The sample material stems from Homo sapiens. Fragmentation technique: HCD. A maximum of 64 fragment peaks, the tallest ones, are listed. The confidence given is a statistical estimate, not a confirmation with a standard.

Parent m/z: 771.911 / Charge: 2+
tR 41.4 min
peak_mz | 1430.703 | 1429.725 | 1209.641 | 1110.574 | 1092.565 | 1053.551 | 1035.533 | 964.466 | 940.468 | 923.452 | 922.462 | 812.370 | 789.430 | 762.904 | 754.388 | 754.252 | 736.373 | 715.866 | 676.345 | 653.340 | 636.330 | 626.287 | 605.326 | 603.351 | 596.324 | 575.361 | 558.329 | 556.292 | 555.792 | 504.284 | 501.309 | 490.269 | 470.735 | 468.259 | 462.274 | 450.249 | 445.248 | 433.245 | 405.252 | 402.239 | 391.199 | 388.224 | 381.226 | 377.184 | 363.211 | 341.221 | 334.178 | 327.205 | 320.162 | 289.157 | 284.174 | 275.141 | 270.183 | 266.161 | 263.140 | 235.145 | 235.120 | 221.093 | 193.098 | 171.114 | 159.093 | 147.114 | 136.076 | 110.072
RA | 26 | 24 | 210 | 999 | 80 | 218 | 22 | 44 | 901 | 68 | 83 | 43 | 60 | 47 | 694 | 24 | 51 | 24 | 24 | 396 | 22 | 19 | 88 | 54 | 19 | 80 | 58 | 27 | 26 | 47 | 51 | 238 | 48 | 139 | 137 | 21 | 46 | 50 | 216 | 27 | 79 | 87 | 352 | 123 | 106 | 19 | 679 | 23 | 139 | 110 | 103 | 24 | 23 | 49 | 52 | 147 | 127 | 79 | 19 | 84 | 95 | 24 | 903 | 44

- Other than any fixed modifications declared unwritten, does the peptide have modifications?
  Negative.

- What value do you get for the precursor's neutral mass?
  (m/z − 1.00728) × 2 = 1541.807 Da.

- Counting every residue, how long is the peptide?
  14 residues long.

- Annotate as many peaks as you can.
  147.114 → y1 +K
284.174 → y2 +H
381.226 → y3 +P
468.259 → y4 +S
596.324 → y5 +Q
653.340 → y6 +G
754.388 → y7 +T
940.468 → y8 +W
470.735 → y8²⁺
1053.551 → y9 +L
1110.574 → y10 +G
555.792 → y10²⁺
1209.641 → y11 +V
605.326 → y11²⁺
1429.725 → y13 +GY
171.114 → b2 +IG
334.178 → b3 +Y
433.245 → b4 +V
490.269 → b5 +G
603.351 → b6 +L
789.430 → b7 +W
266.161 → y2-H2O
450.249 → y4-H2O
736.373 → y7-H2O
922.462 → y8-H2O
923.452 → y8-NH3
1035.533 → y9-H2O
1092.565 → y10-H2O
405.252 → a4
462.274 → a5
575.361 → a6
762.904 → prec-H2O²⁺
193.098 → internal GY-CO
221.093 → internal GY
235.120 → internal PH
235.145 → internal YV-CO
263.140 → internal YV
270.183 → internal VGL
320.162 → internal GYV
377.184 → internal GYVG
110.072 → Imm-H
136.076 → Imm-Y
159.093 → Imm-W
556.292 → y10²⁺ isotope

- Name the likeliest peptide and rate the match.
  IGYVGLWTGQSPHK (99%)

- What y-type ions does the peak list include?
  y1, y2, y3, y4, y5, y6, y7, y8, y9, y10, y11 and y13.

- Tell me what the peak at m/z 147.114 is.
  Peak at m/z 147.114, assigned y1: the last residue (K), charge 1+.